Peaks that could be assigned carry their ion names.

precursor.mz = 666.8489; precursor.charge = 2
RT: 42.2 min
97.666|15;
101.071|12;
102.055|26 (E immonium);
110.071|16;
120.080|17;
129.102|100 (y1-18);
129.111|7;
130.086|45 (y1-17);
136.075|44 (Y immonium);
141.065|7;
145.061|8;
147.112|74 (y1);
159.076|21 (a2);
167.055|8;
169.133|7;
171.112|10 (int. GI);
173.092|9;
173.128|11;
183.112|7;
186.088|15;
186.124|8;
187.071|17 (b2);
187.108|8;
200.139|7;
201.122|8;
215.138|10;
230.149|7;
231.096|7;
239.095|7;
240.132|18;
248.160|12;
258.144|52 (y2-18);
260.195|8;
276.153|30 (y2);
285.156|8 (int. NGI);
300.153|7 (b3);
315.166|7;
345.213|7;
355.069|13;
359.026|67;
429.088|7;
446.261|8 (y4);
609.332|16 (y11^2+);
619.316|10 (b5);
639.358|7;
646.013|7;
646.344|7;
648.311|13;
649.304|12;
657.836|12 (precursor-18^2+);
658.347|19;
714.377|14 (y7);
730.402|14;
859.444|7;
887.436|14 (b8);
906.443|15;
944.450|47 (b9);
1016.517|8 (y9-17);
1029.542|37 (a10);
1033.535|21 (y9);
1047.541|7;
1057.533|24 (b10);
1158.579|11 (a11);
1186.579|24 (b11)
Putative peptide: DAIYRGPNGIEK [99%]
Elemental formula: C58H93N17O19
Mass error: -0.1 ppm
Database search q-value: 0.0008
Observed mass: 1331.683 Da
Order not shown by the fragments: Y4-R5, G6-N8

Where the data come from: The enzyme used for digestion was trypsin. The instrument was Q Exactive Plus, and the fragmentation method was HCD.